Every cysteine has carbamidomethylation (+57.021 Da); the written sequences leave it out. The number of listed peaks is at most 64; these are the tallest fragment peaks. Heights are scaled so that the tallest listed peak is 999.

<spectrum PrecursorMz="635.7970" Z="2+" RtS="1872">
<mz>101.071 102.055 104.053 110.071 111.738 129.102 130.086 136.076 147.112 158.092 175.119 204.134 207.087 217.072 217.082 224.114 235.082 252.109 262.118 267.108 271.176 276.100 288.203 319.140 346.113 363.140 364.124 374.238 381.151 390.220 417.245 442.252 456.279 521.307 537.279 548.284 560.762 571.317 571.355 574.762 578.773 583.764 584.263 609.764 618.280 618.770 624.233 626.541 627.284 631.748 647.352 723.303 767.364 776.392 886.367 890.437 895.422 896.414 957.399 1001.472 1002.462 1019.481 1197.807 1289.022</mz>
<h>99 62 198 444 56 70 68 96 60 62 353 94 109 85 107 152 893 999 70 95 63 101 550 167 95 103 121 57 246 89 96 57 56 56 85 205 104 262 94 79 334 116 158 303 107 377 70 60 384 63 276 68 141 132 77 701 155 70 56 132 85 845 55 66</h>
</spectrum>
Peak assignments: y1 +R (175.119), y2 +L (288.203), y3 +E (417.245), y4 +M (548.284), y5 +V (647.352), y6 +E (776.392), y7 +N (890.437), y8 +E (1019.481), y9++ +H (578.773), b2 +NH (252.109), b3 +E (381.151), b5 +NE (624.233), b6 +V (723.303), y1-NH3 (158.092), y2-NH3 (271.176), y8-H2O (1001.472), y8-NH3 (1002.462), b2-NH3 (235.082), b3-H2O (363.140), b3-NH3 (364.124), a2 (224.114), precursor-NH3++ (627.284), int. HE (267.108), imm. E (102.055), imm. M (104.053), imm. H (110.071)
Best candidate: NHENEVMELR 0.99
Mods: none | Calculated monoisotopic mass: 1269.5772 Da | Precursor error: +1.8 ppm | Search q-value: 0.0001 | Neutral mass: 1269.579 Da | Residues the ladder does not order: none

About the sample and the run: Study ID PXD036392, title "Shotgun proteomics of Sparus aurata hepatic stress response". The sample originates from Sparus aurata. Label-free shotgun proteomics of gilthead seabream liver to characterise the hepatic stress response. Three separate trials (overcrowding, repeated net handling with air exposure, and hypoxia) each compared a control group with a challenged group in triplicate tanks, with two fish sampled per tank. The sample: material: liver; trial: overcrowding; time: 54 days. Digestion was done with trypsin. The mass spectrometer was Q Exactive.